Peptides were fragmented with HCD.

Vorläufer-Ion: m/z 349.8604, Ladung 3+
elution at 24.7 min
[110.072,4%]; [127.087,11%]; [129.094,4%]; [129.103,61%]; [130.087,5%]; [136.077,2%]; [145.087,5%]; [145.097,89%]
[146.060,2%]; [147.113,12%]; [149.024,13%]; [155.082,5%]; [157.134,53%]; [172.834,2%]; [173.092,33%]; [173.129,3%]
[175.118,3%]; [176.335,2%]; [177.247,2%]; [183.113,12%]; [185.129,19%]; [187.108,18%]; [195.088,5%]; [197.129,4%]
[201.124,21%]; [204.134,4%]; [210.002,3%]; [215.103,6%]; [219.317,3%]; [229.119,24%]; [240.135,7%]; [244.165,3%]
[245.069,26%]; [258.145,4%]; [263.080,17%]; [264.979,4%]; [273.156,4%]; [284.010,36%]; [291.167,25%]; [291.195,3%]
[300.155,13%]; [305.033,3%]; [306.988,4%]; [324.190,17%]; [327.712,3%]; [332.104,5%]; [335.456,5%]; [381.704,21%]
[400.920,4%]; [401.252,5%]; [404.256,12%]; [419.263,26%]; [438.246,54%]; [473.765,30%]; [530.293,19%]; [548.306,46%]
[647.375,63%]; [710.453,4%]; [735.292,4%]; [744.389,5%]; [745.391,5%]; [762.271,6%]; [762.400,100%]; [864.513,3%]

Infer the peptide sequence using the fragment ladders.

The precursor ion (m/z 349.8604, charge 3+) has a neutral mass of 1046.559 Da.

Take water plus a proton (19.018) as the start and read the y series from the C-terminus:
y1 147.113: +128.095 = K
y2 204.134: +57.021 = G
y3 291.167: +87.033 = S
y4 419.263: +128.096 = K
y5 548.306: +129.043 = E
y6 647.375: +99.069 = V
y7 762.400: +115.025 = D
What remains between the final y ion and the whole peptide (MH+)? 285.17 = a gap, perhaps V + W

From these steps alone: (285.17 Da)DVEKSGK.

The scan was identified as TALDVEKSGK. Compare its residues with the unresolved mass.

The gap of 285.17 is TAL, calculated 285.169.
Peptide mass: 1046.561 Da (calculated).

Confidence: firm
Ions assigned: y(1) = 147.11 | y(2) = 204.13 | y(3) = 291.17 | y(4) = 419.26 | y(5) = 548.31 | y(6) = 647.38 | y(6)++ = 324.19 | y(7) = 762.40 | y(7)++ = 381.70 | y(8)++ = 438.25 | y(9)++ = 473.77 | b(2) = 173.09 | y(1)-H2O = 129.10 | y(1)-NH3 = 130.09 | y(2)-NH3 = 187.11 | y(3)-H2O = 273.16 | y(4)-H2O = 401.25 | y(5)-H2O = 530.29 | y(7)-H2O = 744.39 | b(2)-H2O = 155.08 | a(2) = 145.10 | internal AL-CO = 157.13 | internal AL = 185.13 | internal LD-CO = 201.12 | internal DV = 215.10 | internal LD = 229.12 | internal EK-H2O = 240.14 | internal EK = 258.15 | internal ALD = 300.16